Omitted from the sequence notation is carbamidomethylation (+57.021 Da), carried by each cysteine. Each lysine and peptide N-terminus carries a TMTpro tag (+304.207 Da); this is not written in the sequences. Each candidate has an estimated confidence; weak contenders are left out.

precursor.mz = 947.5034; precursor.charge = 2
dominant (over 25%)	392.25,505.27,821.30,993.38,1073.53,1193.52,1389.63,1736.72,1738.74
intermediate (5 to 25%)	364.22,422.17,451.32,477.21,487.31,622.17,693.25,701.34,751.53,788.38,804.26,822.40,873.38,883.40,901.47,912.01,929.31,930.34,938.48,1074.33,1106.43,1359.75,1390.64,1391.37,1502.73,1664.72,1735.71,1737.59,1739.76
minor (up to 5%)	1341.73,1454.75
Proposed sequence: SLPVSLGDQASISCR, near certain
Modified residues: only the fixed ones
Monoisotopic mass: 1892.9951 Da
Bond coverage: 10 of 14
Precursor neutral mass: 1892.992 Da
Termini: one end was not made by the enzyme
Residues whose order the peaks leave open: P3-V4, G7-D8, S13-R15
Fragment ions:
- 422.17: y3 +SCR
- 622.17: y5 +SI
- 693.25: y6 +A
- 821.30: y7 +Q
- 993.38: y9 +GD
- 1106.43: y10 +L
- 1193.52: y11 +S
- 1389.63: y13 +PV
- 1502.73: y14 +L
- 392.25: b1 +S
- 505.27: b2 +L
- 701.34: b4 +PV
- 788.38: b5 +S
- 901.47: b6 +L
- 1073.53: b8 +GD
- 1359.75: b11 +QAS
- 804.26: y7-NH3
- 487.31: b2-H2O
- 883.40: b6-H2O
- 1341.73: b11-H2O
- 1454.75: b12-H2O
- 364.22: a1
- 477.21: a2
- 873.38: a6
- 938.48: precursor-H2O^2
- 822.40: y7 M+1
- 1390.64: y13 M+1

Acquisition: organism=Homo sapiens. Digestion enzyme: trypsin. Instrument: Orbitrap Fusion Lumos (fragmentation by CID). Fragment tolerance: 0.5 m/z.